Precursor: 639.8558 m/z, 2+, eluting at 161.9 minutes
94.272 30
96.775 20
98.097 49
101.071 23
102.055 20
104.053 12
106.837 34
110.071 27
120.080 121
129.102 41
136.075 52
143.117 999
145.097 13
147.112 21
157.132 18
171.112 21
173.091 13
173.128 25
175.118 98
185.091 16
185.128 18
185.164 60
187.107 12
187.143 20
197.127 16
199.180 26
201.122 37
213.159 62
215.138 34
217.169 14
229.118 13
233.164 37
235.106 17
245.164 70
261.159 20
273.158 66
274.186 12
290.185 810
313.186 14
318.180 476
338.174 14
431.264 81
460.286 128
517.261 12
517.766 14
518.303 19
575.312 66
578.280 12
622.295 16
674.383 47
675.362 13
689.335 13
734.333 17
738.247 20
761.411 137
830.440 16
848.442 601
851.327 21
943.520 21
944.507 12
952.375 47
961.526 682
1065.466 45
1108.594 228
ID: (cam)-IFISSVDSVVR
Confidence in the match: 0.80
Other contenders: none
Ions assigned: immonium F at 120.080 | a1 at 143.117 | b1 at 171.112 | internal-IS-28 at 173.128 | y1 at 175.118 | internal-SV at 187.107 | internal-IS at 201.122 | internal-FI-28 at 233.164 | internal-FI at 261.159 | y2 at 274.186 | a2 at 290.185 | b2 at 318.180 | b3 at 431.264 | y4 at 460.286 | y5 at 575.312 | y6 at 674.383 | y7 at 761.411 | y8-18 at 830.440 | y8 at 848.442 | y9-18 at 943.520 | y9-17 at 944.507 | y9 at 961.526 | y10 at 1108.594

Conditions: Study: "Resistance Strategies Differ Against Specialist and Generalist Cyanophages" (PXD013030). The sample: organism: Synechococcus; treatment: cyanophage infection. Proteins were digested with trypsin. The spectra come from Q Exactive, and fragmentation was by HCD.